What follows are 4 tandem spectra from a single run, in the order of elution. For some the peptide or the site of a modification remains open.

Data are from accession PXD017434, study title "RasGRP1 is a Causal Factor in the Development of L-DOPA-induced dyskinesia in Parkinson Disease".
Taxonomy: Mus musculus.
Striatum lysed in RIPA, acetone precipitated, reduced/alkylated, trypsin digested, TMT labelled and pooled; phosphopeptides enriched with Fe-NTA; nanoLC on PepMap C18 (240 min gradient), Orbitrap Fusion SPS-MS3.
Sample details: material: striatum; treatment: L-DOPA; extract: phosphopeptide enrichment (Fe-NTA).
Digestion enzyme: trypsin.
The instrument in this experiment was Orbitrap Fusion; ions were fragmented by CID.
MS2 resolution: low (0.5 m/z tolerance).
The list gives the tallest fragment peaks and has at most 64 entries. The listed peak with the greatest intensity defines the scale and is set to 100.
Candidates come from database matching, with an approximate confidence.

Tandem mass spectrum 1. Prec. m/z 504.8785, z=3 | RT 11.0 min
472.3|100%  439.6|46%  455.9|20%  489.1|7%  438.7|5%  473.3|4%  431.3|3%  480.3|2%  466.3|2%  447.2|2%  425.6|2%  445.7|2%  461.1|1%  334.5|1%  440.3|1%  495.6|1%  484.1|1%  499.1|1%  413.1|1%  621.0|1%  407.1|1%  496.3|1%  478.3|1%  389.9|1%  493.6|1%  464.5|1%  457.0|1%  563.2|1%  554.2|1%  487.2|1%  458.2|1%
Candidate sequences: unidentified

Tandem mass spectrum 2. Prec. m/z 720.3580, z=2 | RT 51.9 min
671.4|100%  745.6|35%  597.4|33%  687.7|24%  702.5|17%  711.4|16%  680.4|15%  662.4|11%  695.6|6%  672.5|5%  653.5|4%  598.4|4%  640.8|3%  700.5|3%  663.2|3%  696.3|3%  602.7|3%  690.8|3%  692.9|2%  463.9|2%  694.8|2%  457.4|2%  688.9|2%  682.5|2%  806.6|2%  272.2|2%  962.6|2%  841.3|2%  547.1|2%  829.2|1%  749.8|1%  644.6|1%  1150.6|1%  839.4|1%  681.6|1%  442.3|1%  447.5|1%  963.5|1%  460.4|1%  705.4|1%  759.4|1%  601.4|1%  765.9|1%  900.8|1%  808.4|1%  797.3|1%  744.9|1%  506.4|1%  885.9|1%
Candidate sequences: unidentified

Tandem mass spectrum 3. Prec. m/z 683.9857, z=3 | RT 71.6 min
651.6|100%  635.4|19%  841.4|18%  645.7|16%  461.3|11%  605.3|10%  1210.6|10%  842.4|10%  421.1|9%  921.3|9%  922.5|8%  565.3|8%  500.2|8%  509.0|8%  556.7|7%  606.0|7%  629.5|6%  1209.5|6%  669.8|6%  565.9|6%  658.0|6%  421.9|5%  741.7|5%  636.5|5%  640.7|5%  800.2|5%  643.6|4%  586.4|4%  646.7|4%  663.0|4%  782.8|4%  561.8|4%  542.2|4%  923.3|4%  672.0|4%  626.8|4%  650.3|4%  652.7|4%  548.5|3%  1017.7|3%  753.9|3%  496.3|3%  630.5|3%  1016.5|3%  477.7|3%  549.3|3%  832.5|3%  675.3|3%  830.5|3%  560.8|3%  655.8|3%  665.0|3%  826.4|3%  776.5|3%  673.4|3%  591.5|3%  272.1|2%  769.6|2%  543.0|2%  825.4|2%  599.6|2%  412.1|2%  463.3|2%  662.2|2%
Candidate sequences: unassigned

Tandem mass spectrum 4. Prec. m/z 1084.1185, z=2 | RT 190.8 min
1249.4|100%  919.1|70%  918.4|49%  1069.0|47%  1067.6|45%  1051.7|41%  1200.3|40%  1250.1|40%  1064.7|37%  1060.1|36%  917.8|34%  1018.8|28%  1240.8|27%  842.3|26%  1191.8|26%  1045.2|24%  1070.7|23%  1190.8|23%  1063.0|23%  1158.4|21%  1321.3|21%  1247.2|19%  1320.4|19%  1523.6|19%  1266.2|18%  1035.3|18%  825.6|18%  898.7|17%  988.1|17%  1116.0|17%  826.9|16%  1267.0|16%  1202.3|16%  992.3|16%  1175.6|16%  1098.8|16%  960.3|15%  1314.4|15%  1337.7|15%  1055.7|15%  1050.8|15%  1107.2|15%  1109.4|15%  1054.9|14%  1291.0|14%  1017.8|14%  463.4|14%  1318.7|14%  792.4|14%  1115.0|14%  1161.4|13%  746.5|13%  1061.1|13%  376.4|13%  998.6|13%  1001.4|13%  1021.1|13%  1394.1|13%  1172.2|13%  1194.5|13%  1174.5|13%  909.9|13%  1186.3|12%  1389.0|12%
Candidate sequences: none found